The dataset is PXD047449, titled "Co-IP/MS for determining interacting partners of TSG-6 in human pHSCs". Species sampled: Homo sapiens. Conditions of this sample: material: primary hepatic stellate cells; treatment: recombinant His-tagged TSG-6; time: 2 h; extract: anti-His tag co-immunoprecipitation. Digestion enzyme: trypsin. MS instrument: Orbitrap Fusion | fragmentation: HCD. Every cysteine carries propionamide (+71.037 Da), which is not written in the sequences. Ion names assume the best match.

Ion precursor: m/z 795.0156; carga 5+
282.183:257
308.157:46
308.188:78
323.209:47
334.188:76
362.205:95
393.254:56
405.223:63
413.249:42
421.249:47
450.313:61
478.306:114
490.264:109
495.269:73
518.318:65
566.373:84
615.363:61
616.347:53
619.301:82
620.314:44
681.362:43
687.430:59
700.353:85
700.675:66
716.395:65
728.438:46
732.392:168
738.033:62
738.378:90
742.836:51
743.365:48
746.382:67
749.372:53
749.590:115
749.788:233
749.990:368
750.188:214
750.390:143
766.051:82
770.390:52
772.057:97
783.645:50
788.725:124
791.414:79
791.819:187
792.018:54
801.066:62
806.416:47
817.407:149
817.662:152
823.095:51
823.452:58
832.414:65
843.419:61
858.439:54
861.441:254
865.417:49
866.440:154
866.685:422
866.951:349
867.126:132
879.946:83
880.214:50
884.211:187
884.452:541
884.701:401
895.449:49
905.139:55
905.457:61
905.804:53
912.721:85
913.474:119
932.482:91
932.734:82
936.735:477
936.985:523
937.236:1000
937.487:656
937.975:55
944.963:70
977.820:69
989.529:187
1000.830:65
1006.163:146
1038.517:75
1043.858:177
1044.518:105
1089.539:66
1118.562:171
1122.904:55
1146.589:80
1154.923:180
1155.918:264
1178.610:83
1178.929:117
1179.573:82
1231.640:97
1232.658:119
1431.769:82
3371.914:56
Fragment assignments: 308.157: b3-NH3; 362.205: y3; 421.249: b4-NH3; 490.264: y4; 495.269: y8 2+; 619.301: y5; 687.430: b7-H2O; 716.395: y12 2+; 732.392: y6; 749.590: y34 5+; 749.788: y34 5+ iso1; 749.990: y34 5+ iso2; 750.188: y34 5+ iso3; 791.414: precursor-H2O 5+; 823.452: y14 2+; 843.419: y7-H2O; 861.441: y7; 879.946: b17 2+; 905.139: y24 3+; 989.529: y8; 1006.163: y27 3+; 1043.858: y28 3+; 1089.539: y29 3+; 1118.562: y9; 1154.923: y31 3+; 1178.610: y32 3+; 1231.640: y10; 1431.769: y12
What it could be:
- QVPIAPVHLSSEDGGDRLSTHELTSLLEKELEQSQK (prob. 90%)
Modifications: none
Share of listed intensity explained: 26%
Backbone bonds with an ion: 18 of 35
Source protein: Myosin phosphatase Rho-interacting protein (MPRIP, Q6WCQ1)
Location: 653-688
Protein's organism: Homo sapiens
Neutral mass: 3970.042 Da
Order taken from the database: Q1-V2, P3-I4, P6-V7, S10-E12, D13-R17, L18-E22, L23-T24, S25-L26, S34-K36